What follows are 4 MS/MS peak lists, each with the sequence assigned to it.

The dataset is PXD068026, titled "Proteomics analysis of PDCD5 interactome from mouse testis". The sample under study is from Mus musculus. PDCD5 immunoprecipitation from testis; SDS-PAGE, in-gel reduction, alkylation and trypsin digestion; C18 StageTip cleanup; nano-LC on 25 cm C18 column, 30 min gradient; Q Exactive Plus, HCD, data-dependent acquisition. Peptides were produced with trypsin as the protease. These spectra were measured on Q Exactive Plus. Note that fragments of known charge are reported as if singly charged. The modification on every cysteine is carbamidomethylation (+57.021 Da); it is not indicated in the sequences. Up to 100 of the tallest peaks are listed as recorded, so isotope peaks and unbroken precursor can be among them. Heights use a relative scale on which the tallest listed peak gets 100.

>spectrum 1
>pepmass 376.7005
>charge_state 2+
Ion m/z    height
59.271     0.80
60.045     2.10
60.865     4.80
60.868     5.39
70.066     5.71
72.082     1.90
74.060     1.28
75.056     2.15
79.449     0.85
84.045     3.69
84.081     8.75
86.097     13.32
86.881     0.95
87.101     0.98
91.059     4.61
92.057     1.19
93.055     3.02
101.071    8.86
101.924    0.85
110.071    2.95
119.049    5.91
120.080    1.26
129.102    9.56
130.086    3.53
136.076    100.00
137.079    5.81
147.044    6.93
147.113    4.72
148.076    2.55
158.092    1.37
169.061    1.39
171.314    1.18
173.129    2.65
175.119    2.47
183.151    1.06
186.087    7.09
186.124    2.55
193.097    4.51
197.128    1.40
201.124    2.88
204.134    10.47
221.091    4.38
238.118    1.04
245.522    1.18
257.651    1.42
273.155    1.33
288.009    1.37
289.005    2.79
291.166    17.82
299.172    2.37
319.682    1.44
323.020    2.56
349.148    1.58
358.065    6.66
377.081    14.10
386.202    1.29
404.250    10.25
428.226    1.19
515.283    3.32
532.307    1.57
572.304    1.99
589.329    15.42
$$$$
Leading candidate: YGQLSGK (confidence 99%)
Modified residues: none | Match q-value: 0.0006 | Stretches of unproven order: none
Labelled peaks:
60.045,S immonium
84.045,Q-NH3 immonium
84.081,K-NH3 immonium
86.097,L/I immonium
87.101,L/I immonium M+1
101.071,Q immonium
129.102,y1-H2O
130.086,y1-NH3
136.076,Y immonium
137.079,Y immonium M+1
147.113,y1
158.092,internal-GQ-CO
173.129,internal-LS-CO
186.087,internal-GQ
186.124,y2-H2O
193.097,a2
201.124,internal-LS
204.134,y2
221.091,b2
257.651,y5-H2O++
273.155,y3-H2O
291.166,y3
299.172,internal-GQL
349.148,b3
386.202,internal-GQLS
404.250,y4
515.283,y5-NH3
532.307,y5
572.304,y6-NH3
589.329,y6

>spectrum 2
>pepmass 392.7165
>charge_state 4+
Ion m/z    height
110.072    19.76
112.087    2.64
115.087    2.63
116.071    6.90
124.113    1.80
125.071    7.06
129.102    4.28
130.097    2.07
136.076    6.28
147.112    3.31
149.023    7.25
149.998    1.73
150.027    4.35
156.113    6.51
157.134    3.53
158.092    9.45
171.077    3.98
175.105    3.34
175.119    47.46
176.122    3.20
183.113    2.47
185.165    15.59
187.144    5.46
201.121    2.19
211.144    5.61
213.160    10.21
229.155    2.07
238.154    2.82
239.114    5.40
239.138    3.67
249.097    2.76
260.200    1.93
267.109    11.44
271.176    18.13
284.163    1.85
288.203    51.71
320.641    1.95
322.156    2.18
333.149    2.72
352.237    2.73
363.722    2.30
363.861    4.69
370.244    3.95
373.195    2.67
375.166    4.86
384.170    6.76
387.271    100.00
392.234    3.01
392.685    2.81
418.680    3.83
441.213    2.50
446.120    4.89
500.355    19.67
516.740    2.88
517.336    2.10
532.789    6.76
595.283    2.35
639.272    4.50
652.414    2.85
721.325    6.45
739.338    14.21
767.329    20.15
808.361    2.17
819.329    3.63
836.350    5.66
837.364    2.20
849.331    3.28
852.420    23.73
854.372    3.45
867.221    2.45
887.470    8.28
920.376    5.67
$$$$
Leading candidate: HEKEDGAISTIVLR (confidence 99%)
Modified residues: none | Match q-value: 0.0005 | Stretches of unproven order: H1-E2, K3-D5, G6-A7, I8-T10
Labelled peaks:
110.072,H immonium
112.087,R-NH3 immonium
158.092,y1-NH3
175.119,y1
176.122,y1 M+1
183.113,internal-IS-H2O
185.165,internal-IV-CO
201.121,internal-IS
213.160,internal-IV
239.114,a2
249.097,b2-H2O
267.109,b2
271.176,y2-NH3
288.203,y2
370.244,y3-NH3
375.166,b7-H2O++
384.170,b7++
387.271,y3
500.355,y4
639.272,b5
739.338,a7
767.329,b7

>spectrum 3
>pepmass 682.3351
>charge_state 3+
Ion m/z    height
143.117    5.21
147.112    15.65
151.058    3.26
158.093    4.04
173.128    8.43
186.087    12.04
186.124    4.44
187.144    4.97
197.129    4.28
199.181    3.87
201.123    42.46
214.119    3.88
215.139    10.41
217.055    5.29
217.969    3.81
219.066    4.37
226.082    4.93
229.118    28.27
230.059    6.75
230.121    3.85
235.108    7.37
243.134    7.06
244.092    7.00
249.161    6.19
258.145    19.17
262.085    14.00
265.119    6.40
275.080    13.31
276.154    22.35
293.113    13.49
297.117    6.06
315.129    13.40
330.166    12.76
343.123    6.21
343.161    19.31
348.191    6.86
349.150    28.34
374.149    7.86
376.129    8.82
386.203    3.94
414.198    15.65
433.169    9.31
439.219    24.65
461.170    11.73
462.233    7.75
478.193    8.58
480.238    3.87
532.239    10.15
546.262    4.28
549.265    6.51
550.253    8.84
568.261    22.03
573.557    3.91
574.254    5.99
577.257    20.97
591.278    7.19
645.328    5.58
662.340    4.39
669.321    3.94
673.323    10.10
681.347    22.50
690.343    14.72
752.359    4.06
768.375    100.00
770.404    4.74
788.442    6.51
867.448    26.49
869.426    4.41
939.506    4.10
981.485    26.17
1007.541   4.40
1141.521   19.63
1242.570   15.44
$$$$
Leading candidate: VENAYILTCNVSLEYEK (confidence 99%)
Modified residues: only the fixed ones | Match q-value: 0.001 | Stretches of unproven order: V1-E2, S12-L13
Labelled peaks:
147.112,y1
158.093,internal-NA-CO
186.087,internal-NA
186.124,internal-NV-CO
187.144,internal-LT-CO
197.129,internal-LT-H2O
201.123,a2
214.119,internal-NV
215.139,internal-LT
226.082,internal-EN-H2O
229.118,b2
230.121,b2 M+1
235.108,internal-AY
243.134,internal-LE
244.092,internal-EN
258.145,y2-H2O
262.085,internal-TC
265.119,internal-EY-CO
275.080,internal-CN
276.154,y2
293.113,internal-EY
297.117,internal-ENA-H2O
315.129,internal-ENA
330.166,internal-SLE
343.161,b3
348.191,internal-AYI
349.150,internal-NAY
374.149,internal-CNV
376.129,internal-TCN
386.203,a4
414.198,b4
439.219,y3
462.233,internal-NAYI
478.193,internal-ENAY
549.265,a5
550.253,y4-H2O
568.261,y4
577.257,b5
669.321,y11-H2O++
673.323,b6-NH3
690.343,b6
768.375,y6
867.448,y7
981.485,y8
1141.521,y9
1242.570,y10

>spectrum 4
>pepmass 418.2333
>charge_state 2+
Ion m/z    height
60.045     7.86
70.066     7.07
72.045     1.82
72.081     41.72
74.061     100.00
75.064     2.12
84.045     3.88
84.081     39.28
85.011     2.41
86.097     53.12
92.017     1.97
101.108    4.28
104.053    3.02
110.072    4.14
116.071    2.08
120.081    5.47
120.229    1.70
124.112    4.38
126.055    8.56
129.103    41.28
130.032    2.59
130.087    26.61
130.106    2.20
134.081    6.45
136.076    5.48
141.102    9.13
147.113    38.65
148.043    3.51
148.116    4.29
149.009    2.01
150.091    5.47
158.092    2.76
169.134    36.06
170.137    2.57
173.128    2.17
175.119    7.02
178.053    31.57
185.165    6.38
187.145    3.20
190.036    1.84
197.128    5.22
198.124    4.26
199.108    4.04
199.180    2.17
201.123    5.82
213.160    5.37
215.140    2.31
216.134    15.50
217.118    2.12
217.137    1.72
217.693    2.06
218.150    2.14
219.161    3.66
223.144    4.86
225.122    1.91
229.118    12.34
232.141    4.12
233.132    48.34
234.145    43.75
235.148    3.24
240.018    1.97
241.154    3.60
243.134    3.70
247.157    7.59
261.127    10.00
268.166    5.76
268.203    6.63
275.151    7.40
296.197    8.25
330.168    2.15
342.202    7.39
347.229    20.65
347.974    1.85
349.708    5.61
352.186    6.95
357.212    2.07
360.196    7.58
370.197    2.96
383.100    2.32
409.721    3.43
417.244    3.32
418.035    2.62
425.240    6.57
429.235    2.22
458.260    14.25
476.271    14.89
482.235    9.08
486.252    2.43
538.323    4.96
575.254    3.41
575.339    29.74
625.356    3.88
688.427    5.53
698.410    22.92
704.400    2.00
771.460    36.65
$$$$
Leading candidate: M(ox)LVELSK (confidence 99%)
Modified residues: oxidation on M1 | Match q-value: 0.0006 | Stretches of unproven order: none
Labelled peaks:
60.045,S immonium
72.081,V immonium
84.045,E-H2O immonium
84.081,K-NH3 immonium
86.097,L/I immonium
101.108,K immonium
104.053,M immonium
129.103,y1-H2O
130.087,y1-NH3
130.106,y1-H2O M+1
147.113,y1
148.116,y1 M+1
197.128,b2-CH4SO
216.134,y2-H2O
217.118,y2-NH3
217.137,y2-H2O M+1
233.132,a2
234.145,y2
235.148,y2 M+1
261.127,b2
296.197,b3-CH4SO
330.168,internal-ELS
342.202,internal-LVE
347.229,y3
360.196,b3
409.721,precursor-NH3++
425.240,b4-CH4SO
429.235,internal-VELS
458.260,y4-H2O
476.271,y4
538.323,b5-CH4SO
575.339,y5
625.356,b6-CH4SO
688.427,y6